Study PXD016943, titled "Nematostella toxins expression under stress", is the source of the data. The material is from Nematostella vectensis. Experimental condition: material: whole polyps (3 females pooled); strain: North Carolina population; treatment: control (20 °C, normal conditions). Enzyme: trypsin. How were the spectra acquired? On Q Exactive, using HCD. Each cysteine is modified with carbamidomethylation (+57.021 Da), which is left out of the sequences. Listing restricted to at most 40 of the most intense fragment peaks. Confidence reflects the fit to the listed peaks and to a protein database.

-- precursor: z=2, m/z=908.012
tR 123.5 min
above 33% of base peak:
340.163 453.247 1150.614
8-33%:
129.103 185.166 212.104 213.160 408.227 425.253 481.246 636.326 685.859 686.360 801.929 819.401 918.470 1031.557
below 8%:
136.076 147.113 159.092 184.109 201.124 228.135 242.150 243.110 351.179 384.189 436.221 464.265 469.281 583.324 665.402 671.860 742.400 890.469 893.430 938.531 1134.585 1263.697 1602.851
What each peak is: 185.166 (a2+), 213.160 (b2+), 340.163 (PNQ internal), 351.179 (NHV internal), 453.247 (PNQI internal), 464.265 (INHV internal), 469.281 (y4+), 583.324 (y5+), 665.402 (b6+), 742.400 (b13++), 801.929 (y14++), 938.531 (y8+), 1150.614 (y10+), 1263.697 (y11+), 1602.851 (y14+)
ID: LVPNQIPDEIINHVIT - 90%
Formula: C82H135N21O25
Precursor neutral mass: 1814.009 Da
Cleavage: one end was not made by the enzyme